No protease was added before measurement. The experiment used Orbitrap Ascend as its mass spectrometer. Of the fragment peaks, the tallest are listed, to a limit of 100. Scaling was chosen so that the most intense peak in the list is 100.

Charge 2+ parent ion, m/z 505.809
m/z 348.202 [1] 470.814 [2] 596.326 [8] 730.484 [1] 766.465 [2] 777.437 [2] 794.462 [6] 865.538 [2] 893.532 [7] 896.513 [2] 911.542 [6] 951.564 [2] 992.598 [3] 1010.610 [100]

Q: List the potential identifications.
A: RPRADVVVV (secure)

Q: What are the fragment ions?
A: b5 596.326 | b6(2+) 348.202 | b7 794.462 | b8 893.532 | b7-NH3 777.437 | a7 766.465 | a8 865.538 | prec 1010.610

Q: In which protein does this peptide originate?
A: Transmembrane protein 200A (TMEM200A, Q86VY9), residues 43 to 51.